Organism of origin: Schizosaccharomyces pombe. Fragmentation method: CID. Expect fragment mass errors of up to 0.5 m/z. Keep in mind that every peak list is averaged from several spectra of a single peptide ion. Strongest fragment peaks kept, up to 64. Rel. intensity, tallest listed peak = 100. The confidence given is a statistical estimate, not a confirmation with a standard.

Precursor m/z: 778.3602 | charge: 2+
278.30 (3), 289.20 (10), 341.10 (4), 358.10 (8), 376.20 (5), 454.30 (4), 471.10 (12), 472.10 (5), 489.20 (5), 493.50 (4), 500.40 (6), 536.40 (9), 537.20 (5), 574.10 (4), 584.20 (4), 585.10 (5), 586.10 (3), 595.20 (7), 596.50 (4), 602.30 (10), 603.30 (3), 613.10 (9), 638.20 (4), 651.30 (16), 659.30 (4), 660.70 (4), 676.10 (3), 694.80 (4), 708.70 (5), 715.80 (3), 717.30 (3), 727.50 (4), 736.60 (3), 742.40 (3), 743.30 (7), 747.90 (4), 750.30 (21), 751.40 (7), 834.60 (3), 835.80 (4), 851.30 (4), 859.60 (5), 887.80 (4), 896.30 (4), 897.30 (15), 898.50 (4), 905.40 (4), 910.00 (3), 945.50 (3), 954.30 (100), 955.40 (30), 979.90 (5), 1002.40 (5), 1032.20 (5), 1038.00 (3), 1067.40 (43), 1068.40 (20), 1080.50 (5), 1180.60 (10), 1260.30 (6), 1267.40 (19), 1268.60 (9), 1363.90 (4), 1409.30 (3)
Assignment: C[Carbamidomethyl]QSLIGFVDEEMK (secure)
Formula: C66H106N16O23S2; Theoretical neutral mass: 1554.7058 Da; Bonds covered: 9 of 12; Source protein: Isoleucine--tRNA ligase, cytoplasmic (irs1, O13651); Residues: 696-708; Organism: Schizosaccharomyces pombe
Interpreted peaks:
| m/z | ion |
|---|---|
| 278.30 | y2 |
| 536.40 | y4 |
| 651.30 | y5 |
| 750.30 | y6 |
| 897.30 | y7 |
| 954.30 | y8 |
| 1067.40 | y9 |
| 1180.60 | y10 |
| 1267.40 | y11 |
| 289.20 | b2 |
| 376.20 | b3 |
| 489.20 | b4 |
| 602.30 | b5 |
| 659.30 | b6 |
| 905.40 | b8 |
| 358.10 | b3-H2O |
| 471.10 | b4-H2O |
| 584.20 | b5-H2O |
| 1002.40 | b9-H2O |
| 603.30 | b5 13C |
| 751.40 | y6 13C |
| 955.40 | y8 13C |
| 1068.40 | y9 13C |
| 1268.60 | y11 13C |